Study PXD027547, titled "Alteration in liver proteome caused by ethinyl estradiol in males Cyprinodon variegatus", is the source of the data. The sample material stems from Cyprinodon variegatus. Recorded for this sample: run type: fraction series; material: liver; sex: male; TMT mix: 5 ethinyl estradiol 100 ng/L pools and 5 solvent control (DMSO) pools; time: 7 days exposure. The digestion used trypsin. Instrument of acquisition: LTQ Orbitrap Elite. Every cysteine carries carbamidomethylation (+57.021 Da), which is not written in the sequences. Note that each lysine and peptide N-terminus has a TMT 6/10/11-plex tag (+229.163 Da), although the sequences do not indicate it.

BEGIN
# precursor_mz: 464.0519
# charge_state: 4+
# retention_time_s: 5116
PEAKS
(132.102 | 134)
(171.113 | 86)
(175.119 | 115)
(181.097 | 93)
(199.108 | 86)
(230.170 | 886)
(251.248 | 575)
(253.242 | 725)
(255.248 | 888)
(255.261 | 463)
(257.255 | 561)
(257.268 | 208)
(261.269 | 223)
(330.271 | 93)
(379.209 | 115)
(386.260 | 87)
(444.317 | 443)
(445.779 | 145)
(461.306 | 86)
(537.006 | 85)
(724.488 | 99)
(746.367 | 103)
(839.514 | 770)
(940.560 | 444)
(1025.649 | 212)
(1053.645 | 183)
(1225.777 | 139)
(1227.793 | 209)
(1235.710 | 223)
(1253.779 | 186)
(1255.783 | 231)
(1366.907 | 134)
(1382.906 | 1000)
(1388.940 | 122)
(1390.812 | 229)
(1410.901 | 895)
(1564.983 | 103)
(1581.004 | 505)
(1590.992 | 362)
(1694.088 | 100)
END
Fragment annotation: a6+ at 1382.91; b6+ at 1410.90; tag ion at 230.17; b3+ at 839.51; b4+ at 940.56; b8-H2O+ at 1590.99; a5+ at 1025.65; b5+ at 1053.65; y1+ at 132.10; b2+ at 724.49; b8+++ at 537.01
Peptide: HKDTIKPTLL (confident)
Modifications: only the fixed ones | Chemical formula: C77[13C]12H152N17[15N]3O21 | Calculated monoisotopic mass: 1852.1755 Da | Error: +1.6 ppm | Cleavages seen: 7 of 9 | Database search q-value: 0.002 | Peptide ends: one end was not made by the enzyme